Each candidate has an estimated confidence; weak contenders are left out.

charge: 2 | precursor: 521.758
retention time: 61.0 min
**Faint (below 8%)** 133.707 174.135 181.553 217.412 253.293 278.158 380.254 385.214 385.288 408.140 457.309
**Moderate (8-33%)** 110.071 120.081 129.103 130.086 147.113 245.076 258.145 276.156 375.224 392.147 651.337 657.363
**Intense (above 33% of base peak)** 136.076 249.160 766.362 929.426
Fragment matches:
120.08  F immonium
129.10  y1-H2O+
130.09  y1-NH3+
136.08  Y immonium
147.11  y1+
245.08  internal DE
249.16  a2+
258.15  y2-H2O+
276.16  y2+
375.22  y3+
392.15  internal DEF
408.14  internal YDE
651.34  y5+
766.36  y6+
929.43  y7+
Interpretation: IYDEFVEK (0.99)
Cleavages seen: 6 of 7
Protein: Succinate-semialdehyde dehydrogenase (BV898_10884, A0A1W0WIE4)
Residues: 361-368
Observed mass: 1041.501 Da

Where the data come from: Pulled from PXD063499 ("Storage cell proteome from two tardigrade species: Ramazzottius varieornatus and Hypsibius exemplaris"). The study's record names Ramazzottius varieornatus and Hypsibius exemplaris. Proteins were subjected to digestion with trypsin. Acquisition: HCD on Orbitrap Exploris 480.